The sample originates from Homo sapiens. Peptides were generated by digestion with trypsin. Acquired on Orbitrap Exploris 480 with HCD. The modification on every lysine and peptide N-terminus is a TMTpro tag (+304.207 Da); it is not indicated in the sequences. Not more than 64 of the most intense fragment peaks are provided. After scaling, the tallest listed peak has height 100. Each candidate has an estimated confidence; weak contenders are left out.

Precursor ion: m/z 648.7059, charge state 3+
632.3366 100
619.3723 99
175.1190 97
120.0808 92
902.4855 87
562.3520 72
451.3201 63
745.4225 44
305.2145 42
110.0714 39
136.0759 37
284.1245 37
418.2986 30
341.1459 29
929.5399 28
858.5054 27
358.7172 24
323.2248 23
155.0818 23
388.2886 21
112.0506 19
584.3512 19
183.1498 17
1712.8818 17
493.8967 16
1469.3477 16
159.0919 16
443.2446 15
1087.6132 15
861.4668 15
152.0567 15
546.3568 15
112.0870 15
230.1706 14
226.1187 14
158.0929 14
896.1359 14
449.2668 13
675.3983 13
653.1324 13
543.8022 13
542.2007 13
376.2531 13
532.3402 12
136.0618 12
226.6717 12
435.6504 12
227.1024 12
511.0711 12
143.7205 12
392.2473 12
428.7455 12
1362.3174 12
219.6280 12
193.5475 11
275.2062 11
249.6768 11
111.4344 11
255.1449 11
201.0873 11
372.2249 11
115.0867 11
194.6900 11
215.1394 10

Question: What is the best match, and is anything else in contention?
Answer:
1) SGLGPADLALLGLSAER - 99%

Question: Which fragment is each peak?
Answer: 175.12: y1, 632.34: y6, 745.42: y7, 858.51: y8, 929.54: y9, 392.25: b1, 449.27: b2, 562.35: b3, 619.37: b4, 902.49: b7, 158.09: y1-NH3, 226.12: internal GPA, 284.12: internal PAD, 341.15: internal GPAD, 112.09: Imm-R-NH3, 305.21: tag ion

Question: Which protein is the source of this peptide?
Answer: Isoform 2 of Elongation factor 1-delta (EEF1D, P29692-2), residues 94 to 110.

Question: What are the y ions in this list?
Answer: y1, y6, y7, y8 and y9.